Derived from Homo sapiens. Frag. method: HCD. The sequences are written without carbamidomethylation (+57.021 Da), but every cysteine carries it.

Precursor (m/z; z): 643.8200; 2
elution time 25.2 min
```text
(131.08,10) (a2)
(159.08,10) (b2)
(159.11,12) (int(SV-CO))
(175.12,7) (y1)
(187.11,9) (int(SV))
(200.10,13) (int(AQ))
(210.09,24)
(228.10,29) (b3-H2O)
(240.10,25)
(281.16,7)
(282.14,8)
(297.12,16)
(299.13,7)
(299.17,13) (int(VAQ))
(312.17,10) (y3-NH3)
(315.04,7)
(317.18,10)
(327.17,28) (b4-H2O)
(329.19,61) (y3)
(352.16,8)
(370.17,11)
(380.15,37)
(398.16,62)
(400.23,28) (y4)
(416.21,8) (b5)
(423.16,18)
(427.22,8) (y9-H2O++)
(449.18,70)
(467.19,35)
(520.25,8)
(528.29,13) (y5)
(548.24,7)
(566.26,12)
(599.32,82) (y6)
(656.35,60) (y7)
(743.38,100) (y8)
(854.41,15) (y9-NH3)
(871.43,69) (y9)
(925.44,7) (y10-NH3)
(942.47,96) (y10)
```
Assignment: GTSVAQSGAQAPGR - probable, 90%
Calculated monoisotopic mass: 1285.6375 Da
Mass error: -9.3 ppm
Matched intensity: 65%
Protein match: DNA-binding protein REPIN1 (REPIN1, Q9BWE0)
Location: 42-55
Protein's organism: Homo sapiens
Order not shown by the fragments: G1-T2, S3-V4, P12-G13